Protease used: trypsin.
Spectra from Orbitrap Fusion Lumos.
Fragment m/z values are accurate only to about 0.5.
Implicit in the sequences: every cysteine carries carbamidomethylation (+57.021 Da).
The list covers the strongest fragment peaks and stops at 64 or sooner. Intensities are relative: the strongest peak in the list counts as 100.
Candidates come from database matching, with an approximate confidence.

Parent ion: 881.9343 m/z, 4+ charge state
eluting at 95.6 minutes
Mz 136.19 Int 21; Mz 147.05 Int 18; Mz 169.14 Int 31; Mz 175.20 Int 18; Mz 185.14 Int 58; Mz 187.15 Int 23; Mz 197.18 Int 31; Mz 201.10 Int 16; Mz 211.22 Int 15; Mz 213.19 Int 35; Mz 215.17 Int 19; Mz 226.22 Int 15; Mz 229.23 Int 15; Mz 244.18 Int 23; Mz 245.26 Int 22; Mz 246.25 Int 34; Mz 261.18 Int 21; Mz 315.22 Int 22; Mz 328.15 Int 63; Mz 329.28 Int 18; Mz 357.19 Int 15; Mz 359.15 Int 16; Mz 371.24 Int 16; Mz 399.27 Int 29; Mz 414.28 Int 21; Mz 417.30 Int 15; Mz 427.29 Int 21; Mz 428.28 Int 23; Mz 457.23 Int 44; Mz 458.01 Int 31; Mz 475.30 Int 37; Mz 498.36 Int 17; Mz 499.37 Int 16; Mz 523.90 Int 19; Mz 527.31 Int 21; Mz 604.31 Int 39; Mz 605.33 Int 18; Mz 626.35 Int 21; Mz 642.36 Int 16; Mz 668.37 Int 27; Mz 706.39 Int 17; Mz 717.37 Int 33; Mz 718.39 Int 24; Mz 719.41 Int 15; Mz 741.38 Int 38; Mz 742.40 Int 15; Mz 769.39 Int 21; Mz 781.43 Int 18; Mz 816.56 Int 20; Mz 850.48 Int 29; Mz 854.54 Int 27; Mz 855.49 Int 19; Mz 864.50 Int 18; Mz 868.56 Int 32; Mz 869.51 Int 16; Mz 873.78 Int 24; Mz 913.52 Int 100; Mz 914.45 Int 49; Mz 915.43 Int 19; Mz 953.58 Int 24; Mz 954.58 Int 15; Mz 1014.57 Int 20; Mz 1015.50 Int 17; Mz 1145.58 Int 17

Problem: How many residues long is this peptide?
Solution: 33 residues.

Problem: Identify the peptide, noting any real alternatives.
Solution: LVDVAQDLVVTEDDCGTHEGILMTPVIEGGDVK
Confidence in the match: 0.99

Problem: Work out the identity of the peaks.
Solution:
147.05,y1
185.14,a2
213.19,b2
229.23,y2-NH3
246.25,y2
328.15,b3
399.27,a4
427.29,b4
457.23,y9++ or y5-H2O
475.30,y5
498.36,b5
604.31,y6
605.33,y6 M+1
626.35,b6
717.37,y7
741.38,b7
742.40,b7 M+1
816.56,y8
854.54,b8
913.52,y9
914.45,y9 M+1
953.58,b9
954.58,b9 M+1
1014.57,y10
1145.58,y11

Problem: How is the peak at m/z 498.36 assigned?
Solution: The peak at m/z 498.36 is assigned to b5, which represents the first 5 residues (LVDVA), charge 1+.

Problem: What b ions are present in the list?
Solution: b2, b3, b4, b5, b6, b7, b8 and b9.

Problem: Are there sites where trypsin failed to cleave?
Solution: Missed cleavages: none.

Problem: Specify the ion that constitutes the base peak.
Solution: You are looking at y9 at m/z 913.52, which corresponds to the last 9 residues (PVIEGGDVK), charge 1+.